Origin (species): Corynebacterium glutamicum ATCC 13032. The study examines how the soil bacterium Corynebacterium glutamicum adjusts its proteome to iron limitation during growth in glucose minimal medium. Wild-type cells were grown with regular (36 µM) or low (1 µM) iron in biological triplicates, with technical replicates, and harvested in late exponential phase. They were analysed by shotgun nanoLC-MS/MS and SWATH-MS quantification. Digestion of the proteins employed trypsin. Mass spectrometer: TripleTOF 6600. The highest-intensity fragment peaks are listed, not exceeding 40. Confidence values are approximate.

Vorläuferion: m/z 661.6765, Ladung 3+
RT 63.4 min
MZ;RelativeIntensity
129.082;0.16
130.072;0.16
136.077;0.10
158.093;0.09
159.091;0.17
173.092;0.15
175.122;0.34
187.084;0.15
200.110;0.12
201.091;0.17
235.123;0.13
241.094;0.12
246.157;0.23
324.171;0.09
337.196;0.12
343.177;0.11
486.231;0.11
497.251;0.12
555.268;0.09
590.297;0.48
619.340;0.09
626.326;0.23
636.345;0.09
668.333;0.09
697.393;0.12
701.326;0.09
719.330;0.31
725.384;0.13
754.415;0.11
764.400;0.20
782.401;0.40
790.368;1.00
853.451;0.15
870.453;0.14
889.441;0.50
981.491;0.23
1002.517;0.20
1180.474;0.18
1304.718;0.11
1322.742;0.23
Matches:
#1 APLGTGEVGAQLVAESQEAR, probability 99%
Modified residues: none
Elemental formula: C83H139N25O31
Calculated mass: 1982.0069 Da
Bond coverage: 11 of 19
Protein match: Ribosome hibernation promoting factor (hpf, Q8NSB7)
Observed mass: 1982.008 Da
Labelled peaks: y1-NH3 (158.093); y1 (175.122); y2 (246.157); y4-NH3 (486.231); y5 (590.297); b7 (626.326); a8 (697.393); y6-H2O (701.326); y6 (719.330); b8 (725.384); a9 (754.415); b9-H2O (764.400); b9 (782.401); y7 (790.368); b10 (853.451); y8 (889.441); b11 (981.491); y9 (1002.517)